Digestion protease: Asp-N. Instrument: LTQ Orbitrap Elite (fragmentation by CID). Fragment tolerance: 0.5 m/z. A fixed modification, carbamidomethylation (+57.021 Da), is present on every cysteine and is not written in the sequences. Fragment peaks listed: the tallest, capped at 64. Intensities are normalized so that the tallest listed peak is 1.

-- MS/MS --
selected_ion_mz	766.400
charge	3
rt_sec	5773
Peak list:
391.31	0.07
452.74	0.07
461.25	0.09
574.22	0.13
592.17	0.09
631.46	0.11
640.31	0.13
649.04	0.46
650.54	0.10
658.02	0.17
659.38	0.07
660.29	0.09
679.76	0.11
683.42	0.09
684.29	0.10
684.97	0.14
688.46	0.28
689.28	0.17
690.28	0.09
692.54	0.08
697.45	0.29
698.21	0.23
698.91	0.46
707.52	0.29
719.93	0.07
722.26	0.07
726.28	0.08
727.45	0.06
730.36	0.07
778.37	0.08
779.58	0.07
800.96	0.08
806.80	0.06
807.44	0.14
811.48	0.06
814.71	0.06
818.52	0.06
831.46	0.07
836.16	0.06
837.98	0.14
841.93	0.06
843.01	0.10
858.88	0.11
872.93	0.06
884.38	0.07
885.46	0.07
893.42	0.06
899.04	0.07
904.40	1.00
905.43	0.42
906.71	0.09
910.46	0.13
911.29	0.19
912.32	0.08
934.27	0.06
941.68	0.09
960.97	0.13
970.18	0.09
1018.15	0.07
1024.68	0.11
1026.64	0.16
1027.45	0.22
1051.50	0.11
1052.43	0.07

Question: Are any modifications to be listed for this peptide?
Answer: None.

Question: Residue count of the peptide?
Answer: It has 20 residues.

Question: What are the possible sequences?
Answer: DENGSIKLFNKFPFEGVEVK 0.99

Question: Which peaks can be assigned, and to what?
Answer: 904.40 [y8], 905.43 [y8 13C], 697.45 [b12^2], 688.46 [b12-H2O^2], 1027.45 [y18^2], 1026.64 [b18^2], 807.44 [y7], 684.97 [b18^3 or y18^3], 1051.50 [y9], 970.18 [y17^2], 660.29 [y6], 941.68 [y16^2], 726.28 [b7-H2O], 1052.43 [y9 13C], 452.74 [y8^2]

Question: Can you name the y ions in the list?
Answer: y6, y7, y8, y9, y16, y17 and y18.

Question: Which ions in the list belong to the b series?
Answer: b12 and b18.

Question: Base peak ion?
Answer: m/z 904.40 is labelled y8, which refers to the last 8 residues (PFEGVEVK), charge 1+.

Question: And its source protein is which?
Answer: Small ribosomal subunit protein uS7A (rps5, O14277), residues 13 to 32.